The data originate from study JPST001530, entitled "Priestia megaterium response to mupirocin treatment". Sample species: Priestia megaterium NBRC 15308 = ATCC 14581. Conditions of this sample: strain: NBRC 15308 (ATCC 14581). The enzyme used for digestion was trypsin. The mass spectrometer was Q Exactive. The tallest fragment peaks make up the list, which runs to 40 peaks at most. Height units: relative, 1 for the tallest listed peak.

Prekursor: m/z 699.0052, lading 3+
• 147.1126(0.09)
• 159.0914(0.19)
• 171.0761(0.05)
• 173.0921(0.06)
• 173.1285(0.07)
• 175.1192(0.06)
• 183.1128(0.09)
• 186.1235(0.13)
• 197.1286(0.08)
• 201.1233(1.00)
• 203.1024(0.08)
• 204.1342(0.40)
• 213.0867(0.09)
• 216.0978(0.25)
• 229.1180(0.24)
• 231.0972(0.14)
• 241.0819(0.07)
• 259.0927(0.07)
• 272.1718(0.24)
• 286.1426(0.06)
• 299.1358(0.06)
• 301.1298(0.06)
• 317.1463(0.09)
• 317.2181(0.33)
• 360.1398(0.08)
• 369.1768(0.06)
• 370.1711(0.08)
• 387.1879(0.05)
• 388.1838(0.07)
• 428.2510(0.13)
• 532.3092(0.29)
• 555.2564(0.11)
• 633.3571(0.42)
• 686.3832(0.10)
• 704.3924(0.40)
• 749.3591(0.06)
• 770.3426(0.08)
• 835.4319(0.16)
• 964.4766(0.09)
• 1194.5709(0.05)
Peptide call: DLGTWNTLTEEMATSQIGK
Reliability: 99%
Elemental formula: C89H143N23O33S | Calculated mass: 2093.9939 Da | Intensity explained: 88% | Bond coverage: 12 of 18 | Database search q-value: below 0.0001 | Neutral mass: 2093.994 Da | Order not fixed by the main ion series: D1-L2, W5-L8, T9-E10, S15-Q16
Ions assigned:
• 147.1126(0.09) y1
• 159.0914(0.19) immonium W
• 171.0761(0.05) unknown
• 173.0921(0.06) internal AT
• 173.1285(0.07) unknown
• 175.1192(0.06) unknown
• 183.1128(0.09) unknown
• 186.1235(0.13) y2-H2O
• 197.1286(0.08) unknown
• 201.1233(1.00) a2
• 203.1024(0.08) internal TE-CO
• 204.1342(0.40) y2
• 213.0867(0.09) internal TE-H2O
• 216.0978(0.25) internal NT
• 229.1180(0.24) b2
• 231.0972(0.14) internal TE
• 241.0819(0.07) internal EE-H2O
• 259.0927(0.07) internal EE
• 272.1718(0.24) unknown
• 286.1426(0.06) b3
• 299.1358(0.06) internal TSQ-H2O
• 301.1298(0.06) internal WN
• 317.1463(0.09) internal TSQ
• 317.2181(0.33) y3
• 360.1398(0.08) internal TEE
• 369.1768(0.06) b4-H2O
• 370.1711(0.08) unknown
• 387.1879(0.05) b4
• 388.1838(0.07) internal ATSQ
• 428.2510(0.13) y4-NH3
• 532.3092(0.29) y5
• 555.2564(0.11) b5-H2O
• 633.3571(0.42) y6
• 686.3832(0.10) y7-H2O
• 704.3924(0.40) y7
• 749.3591(0.06) unknown
• 770.3426(0.08) b7-H2O
• 835.4319(0.16) y8
• 964.4766(0.09) y9
• 1194.5709(0.05) y11